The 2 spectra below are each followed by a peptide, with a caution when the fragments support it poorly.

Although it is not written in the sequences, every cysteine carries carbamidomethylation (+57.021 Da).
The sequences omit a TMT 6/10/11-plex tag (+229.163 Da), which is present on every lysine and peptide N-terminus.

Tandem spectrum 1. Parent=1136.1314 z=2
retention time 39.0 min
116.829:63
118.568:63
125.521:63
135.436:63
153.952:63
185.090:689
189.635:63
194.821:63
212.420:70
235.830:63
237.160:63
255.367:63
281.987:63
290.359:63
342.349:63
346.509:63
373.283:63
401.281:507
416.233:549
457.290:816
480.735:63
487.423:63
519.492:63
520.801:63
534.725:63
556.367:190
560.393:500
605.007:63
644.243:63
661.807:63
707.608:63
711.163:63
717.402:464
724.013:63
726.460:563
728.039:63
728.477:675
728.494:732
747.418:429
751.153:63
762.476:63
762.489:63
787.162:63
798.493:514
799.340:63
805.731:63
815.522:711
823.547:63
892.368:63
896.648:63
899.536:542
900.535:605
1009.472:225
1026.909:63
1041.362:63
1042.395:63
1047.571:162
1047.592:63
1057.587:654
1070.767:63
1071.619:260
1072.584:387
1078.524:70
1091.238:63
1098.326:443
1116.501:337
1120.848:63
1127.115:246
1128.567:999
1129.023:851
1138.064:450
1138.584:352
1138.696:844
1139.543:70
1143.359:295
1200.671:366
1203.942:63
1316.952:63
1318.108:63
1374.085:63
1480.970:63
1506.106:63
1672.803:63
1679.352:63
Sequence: GEIVAVTGDGVNDSPALAK
Est. probability: 90%
Error: -1.8 ppm; Backbone bonds with an ion: 7 of 18; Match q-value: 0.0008; Protein: Cation_ATPase_N domain-containing protein (HaLaN_27882, A0A6A0A943)
Identified fragments: 416.23: b2 | 560.39: y3 | 728.49: y5 | 798.49: b6 | 815.52: y6 | 899.54: b7 | 900.54: b7 isotope | 1127.12: precursor-H2O++ | 1200.67: y10

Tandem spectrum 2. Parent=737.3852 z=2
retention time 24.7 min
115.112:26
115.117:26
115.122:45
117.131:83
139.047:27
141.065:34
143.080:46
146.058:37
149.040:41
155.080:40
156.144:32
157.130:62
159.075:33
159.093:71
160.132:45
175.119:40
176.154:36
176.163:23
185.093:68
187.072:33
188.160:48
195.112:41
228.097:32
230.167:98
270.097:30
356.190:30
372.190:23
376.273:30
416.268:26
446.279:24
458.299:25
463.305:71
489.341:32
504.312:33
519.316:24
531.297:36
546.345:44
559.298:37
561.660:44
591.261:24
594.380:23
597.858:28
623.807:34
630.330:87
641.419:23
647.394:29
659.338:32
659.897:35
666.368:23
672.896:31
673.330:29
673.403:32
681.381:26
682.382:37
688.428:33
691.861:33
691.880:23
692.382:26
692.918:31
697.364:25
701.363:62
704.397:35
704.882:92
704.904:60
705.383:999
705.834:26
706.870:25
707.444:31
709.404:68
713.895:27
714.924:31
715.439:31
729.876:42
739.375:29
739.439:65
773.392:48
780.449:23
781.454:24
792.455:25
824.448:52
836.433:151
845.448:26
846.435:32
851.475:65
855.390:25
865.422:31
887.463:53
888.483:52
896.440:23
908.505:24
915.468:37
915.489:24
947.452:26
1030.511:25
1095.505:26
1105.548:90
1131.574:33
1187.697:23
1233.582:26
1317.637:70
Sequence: DVDAAYM[Oxidation]SK
Est. probability: 60%
Identified fragments: 376.27: y1 | 416.27: a2 | 446.28: y2-NH3 | 463.31: y2 | 531.30: a3 | 546.35: y3-CH4SO | 559.30: b3 | 630.33: b4 | 701.36: b5 | 705.38: precursor-CH4SO++ | 709.40: y4-CH4SO | 773.39: y4 | 780.45: y5-CH4SO | 846.44: b6-H2O | 851.48: y6-CH4SO | 915.49: y6 | 1030.51: y7

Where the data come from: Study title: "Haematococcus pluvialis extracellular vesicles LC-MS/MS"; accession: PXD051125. Sample conditions: organism: Haematococcus pluvialis; material: extracellular vesicles from culture medium; treatment: high light (350 µmol/m2/s) and sodium acetate (45 mM) stress; extract: exosome protein extraction kit, tryptic peptides; method: TMT labelling, HPLC fractionation, LC-MS/MS. Peptides were produced with trypsin as the protease.